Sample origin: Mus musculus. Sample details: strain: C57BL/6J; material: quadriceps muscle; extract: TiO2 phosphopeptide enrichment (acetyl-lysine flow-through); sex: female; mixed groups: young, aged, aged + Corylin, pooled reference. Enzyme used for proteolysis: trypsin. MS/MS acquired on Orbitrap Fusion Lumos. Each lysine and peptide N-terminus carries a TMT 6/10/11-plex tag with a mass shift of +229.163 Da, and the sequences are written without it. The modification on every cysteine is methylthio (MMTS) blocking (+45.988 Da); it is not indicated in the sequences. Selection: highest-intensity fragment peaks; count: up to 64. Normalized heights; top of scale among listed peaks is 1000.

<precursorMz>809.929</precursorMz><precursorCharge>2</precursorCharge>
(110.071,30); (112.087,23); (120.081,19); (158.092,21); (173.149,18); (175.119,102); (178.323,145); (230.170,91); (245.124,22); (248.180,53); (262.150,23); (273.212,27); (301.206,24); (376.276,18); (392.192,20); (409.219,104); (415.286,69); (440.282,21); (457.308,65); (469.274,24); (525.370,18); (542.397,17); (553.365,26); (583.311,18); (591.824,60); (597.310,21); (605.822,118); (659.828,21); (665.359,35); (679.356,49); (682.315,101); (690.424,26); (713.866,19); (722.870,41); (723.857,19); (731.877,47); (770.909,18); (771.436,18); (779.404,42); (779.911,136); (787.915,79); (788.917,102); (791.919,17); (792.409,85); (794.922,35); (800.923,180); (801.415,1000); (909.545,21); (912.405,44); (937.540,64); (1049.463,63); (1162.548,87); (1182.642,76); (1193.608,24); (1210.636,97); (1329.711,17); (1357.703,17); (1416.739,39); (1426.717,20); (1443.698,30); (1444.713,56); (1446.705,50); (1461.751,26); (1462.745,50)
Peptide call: ARLHTESGEFSR
Conf.: 0.99
PTMs: only the fixed ones
Chemical formula: C66[13C]4H112N21[15N]O22
Monoisotopic mass: 1617.8426 Da
Intensity explained: 68%
Cleavages seen: 8 of 11
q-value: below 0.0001
Protein's organism: Mus musculus
Measured neutral mass: 1617.843 Da
Order not shown by the fragments: T5-E6, S7-E9
Peak assignments: prec-NH3++ = 801.415; prec-H2O++ = 800.923; b(9)++ = 605.822; y(3)+ = 409.219; y(1)+ = 175.119; y(6)+ = 682.315; b(9)+ = 1210.636; cleaved tag = 230.170; y(10)+ = 1162.548; a(9)+ = 1182.642; b(2)+ = 457.308; b(6)+ = 937.540; y(9)+ = 1049.463; b(10)++ = 679.356; y(8)+ = 912.405; b(11)++ = 722.870; Imm-H = 110.071; a(1)+ = 273.212; b(3)-NH3+ = 553.365; b(4)-NH3+ = 690.424; b(6)++ = 469.274; b(1)+ = 301.206; b(9)-NH3+ = 1193.608; Imm-R-NH3 = 112.087; y(2)+ = 262.150; y(2)-NH3+ = 245.124; a(6)+ = 909.545; b(2)-NH3+ = 440.282; y(1)-NH3+ = 158.092; b(9)-NH3++ = 597.310; y(11)++ = 659.828; y(3)-NH3+ = 392.192; b(11)-H2O+ = 1426.717; b(11)-H2O++ = 713.866; Imm-F = 120.081; a(3)+ = 542.397; b(10)+ = 1357.703; a(10)+ = 1329.711